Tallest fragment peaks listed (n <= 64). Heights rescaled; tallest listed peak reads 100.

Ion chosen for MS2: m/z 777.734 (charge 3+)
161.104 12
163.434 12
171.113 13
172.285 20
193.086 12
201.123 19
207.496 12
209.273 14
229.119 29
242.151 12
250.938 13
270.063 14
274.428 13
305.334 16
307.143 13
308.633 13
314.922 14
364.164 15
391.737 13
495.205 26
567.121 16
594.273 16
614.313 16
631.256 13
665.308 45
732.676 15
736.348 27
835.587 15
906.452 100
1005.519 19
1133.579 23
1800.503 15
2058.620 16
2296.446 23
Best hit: VEPGSTTAVWGLGAVGLAAVMGC[Carbamidomethyl]K
Confidence: 90%
Other possibilities: none
Chemical formula: C102H167N27O31S2; Share of listed intensity explained: 54%; Cleavages seen: 10 of 23; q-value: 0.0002; Neutral mass: 2330.180 Da; Residues whose order the peaks leave open: V1-E2, P3-L12, G13-A14, G16-L17, C23-K24
Assigned peaks:
161.104 12 unassigned
163.434 12 unassigned
171.113 13 int(AV)
172.285 20 unassigned
193.086 12 unassigned
201.123 19 a2
207.496 12 unassigned
209.273 14 unassigned
229.119 29 b2
242.151 12 int(LGA)
250.938 13 unassigned
270.063 14 unassigned
274.428 13 unassigned
305.334 16 unassigned
307.143 13 y2
308.633 13 unassigned
314.922 14 unassigned
364.164 15 y3
391.737 13 unassigned
495.205 26 y4
567.121 16 unassigned
594.273 16 y5
614.313 16 unassigned
631.256 13 unassigned
665.308 45 y6
732.676 15 unassigned
736.348 27 y7
835.587 15 unassigned
906.452 100 y9
1005.519 19 y10
1133.579 23 y12
1800.503 15 unassigned
2058.620 16 unassigned
2296.446 23 unassigned

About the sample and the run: Protease used: trypsin. Note that the instrument was Q Exactive.